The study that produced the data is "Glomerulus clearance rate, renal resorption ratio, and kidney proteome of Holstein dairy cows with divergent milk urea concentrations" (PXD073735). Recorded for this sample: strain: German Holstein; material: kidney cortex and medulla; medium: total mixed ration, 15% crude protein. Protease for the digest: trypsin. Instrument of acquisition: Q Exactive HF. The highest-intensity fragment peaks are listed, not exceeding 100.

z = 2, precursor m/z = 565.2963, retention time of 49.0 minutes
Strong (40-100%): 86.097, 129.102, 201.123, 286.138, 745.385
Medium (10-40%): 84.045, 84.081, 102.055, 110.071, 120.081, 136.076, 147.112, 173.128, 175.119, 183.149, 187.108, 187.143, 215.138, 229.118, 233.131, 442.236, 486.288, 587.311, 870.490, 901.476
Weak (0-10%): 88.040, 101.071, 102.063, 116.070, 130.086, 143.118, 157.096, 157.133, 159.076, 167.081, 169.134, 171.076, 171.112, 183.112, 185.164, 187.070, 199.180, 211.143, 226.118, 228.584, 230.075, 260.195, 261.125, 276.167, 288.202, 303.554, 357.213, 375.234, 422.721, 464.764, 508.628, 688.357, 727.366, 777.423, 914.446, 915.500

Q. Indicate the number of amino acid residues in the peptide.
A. It has 11 residues.

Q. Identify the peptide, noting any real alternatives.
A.
* DLGVGTPDLSR - 0.99

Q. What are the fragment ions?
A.
imm L/I	86.097
a1	88.040
internal GV-CO	129.102
internal LG-CO	143.118
internal GV	157.096
internal GT	159.076
internal LG	171.112
y1	175.119
a2	201.123
b2	229.118
b3	286.138
y3	375.234
y8++	422.721
b5	442.236
y5	587.311
y6	688.357
y7-H2O	727.366
y7	745.385
y9	901.476

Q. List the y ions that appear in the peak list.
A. y1, y3, y5, y6, y7, y8 and y9.